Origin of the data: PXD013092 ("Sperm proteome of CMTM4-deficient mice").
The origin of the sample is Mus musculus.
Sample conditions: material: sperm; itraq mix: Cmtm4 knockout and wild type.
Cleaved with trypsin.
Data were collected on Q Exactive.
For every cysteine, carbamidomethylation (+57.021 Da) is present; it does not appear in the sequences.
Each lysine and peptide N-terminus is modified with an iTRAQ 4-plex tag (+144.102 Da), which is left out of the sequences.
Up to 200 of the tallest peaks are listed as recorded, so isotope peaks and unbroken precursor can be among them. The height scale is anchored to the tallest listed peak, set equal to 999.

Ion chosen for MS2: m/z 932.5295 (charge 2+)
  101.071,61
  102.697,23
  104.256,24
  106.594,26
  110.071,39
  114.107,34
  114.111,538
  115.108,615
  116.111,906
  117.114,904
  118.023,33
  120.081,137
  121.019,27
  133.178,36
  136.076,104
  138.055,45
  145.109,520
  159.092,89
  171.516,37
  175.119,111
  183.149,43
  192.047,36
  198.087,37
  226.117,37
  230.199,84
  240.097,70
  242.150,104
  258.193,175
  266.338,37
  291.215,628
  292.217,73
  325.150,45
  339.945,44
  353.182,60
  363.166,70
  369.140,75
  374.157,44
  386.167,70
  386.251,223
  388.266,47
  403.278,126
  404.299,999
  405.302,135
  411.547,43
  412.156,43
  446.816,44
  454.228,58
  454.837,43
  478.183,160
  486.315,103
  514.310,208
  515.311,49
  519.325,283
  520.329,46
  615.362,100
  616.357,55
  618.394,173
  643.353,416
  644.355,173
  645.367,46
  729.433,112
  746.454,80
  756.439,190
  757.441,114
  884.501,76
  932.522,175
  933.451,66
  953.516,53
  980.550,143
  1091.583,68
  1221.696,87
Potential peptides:
#1 IQQELQSFQVDLK (0.90)
PTMs: only the fixed ones | Monoisotopic mass: 1863.0345 Da | Precursor mass error: +5.3 ppm | Matched intensity: 83% | Cleavages seen: 11 of 12 | Source protein: Prominin-2 (Prom2, Q3UUY6) | Residues: 582-594 | Protein's organism: Mus musculus | Observed mass: 1863.044 Da
Peak assignments:
m/z 101.071: Q immonium
m/z 114.107: reporter ion
m/z 114.111: reporter ion
m/z 115.108: reporter ion
m/z 116.111: reporter ion
m/z 117.114: reporter ion
m/z 120.081: F immonium
m/z 145.109: intact tag
m/z 230.199: a(1)
m/z 242.150: internal-LQ
m/z 258.193: b(1)
m/z 291.215: y(1)
m/z 292.217: y(1)+i
m/z 363.166: internal-QSF
m/z 386.167: internal-QQE
m/z 386.251: b(2)
m/z 404.299: y(2)
m/z 405.302: y(2)+i
m/z 486.315: a(3)
m/z 514.310: b(3)
m/z 515.311: b(3)+i
m/z 519.325: y(3)
m/z 520.329: y(3)+i
m/z 615.362: a(4)
m/z 618.394: y(4)
m/z 643.353: b(4)
m/z 644.355: b(4)+i
m/z 729.433: y(5)-NH3
m/z 746.454: y(5)
m/z 756.439: b(5)
m/z 757.441: b(5)+i
m/z 884.501: b(6)
m/z 932.522: parent^2
m/z 953.516: b(7)-H2O
m/z 980.550: y(7)
m/z 1091.583: y(8)-NH3
m/z 1221.696: y(9)